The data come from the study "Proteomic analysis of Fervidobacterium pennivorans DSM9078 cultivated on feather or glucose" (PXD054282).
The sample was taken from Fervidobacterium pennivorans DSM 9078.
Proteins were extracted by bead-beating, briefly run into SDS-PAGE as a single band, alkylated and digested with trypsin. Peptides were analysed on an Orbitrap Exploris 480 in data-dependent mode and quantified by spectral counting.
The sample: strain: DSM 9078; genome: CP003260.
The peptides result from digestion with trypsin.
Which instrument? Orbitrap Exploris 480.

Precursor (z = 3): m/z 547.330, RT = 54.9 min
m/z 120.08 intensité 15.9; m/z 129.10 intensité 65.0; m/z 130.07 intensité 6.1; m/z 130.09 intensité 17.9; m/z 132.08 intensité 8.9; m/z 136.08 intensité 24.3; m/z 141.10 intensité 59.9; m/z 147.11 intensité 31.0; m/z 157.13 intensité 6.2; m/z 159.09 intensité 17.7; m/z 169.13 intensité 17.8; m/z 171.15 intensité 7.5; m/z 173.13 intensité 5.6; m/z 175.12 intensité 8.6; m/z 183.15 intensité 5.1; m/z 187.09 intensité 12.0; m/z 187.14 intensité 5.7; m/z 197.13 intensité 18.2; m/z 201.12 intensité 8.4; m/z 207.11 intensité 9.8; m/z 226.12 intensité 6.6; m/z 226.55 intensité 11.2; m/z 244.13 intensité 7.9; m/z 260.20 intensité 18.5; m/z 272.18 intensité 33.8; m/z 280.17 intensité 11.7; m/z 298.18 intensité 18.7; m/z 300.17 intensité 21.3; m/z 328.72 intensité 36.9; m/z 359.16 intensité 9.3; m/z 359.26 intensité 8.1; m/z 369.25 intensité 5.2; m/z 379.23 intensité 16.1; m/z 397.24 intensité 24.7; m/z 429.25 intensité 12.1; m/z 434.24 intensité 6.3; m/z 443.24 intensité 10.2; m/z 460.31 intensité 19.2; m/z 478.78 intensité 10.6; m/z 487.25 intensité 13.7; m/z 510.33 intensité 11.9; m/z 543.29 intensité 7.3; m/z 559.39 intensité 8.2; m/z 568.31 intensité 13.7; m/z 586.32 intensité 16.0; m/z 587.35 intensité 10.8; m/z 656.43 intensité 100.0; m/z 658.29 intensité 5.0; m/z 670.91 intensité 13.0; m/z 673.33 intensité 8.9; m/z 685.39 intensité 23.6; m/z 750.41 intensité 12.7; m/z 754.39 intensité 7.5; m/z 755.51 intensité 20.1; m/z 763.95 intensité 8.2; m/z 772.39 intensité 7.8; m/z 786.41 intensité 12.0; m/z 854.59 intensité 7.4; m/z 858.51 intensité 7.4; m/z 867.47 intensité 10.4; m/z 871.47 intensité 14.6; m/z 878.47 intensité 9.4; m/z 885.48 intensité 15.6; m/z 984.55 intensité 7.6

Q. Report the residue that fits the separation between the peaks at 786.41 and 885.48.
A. The separation is 99.07, consistent with valine (V) at residue mass 99.07.

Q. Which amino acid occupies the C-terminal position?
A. Lysine (K)

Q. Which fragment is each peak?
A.
- 147.11: y1 +K
- 260.20: y2 +L
- 359.26: y3 +V
- 460.31: y4 +T
- 559.39: y5 +V
- 656.43: y6 +P
- 328.72: y6^2+
- 670.91: y12^2+
- 763.95: y13^2+ +W
- 300.17: b2 +LW
- 543.29: b4 +KD
- 786.41: b6 +DK
- 885.48: b7 +V
- 443.24: b7^2+
- 984.55: b8 +V
- 129.10: y1-18
- 130.09: y1-17
- 369.25: y7-18^2+
- 867.47: b7-18
- 434.24: b7-18^2+
- 272.18: a2
- 169.13: int. VP-28
- 173.13: int. VT-28
- 197.13: int. VP
- 201.12: int. VT
- 244.13: int. KD
- 359.16: int. KDD
- 397.24: int. VPVT
- 487.25: int. KDDK
- 510.33: int. PVTVL
- 159.09: imm. W

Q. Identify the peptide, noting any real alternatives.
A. LWKDDKVVPVTVLK, probability 99%

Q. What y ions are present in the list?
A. y1, y2, y3, y4, y5, y6, y12 and y13.

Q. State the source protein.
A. Large ribosomal subunit protein uL3 (rplC, H9UD97), residues 15 to 28.

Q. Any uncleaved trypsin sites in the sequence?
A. The enzyme failed to cut after K3 and K6, giving a count of 2.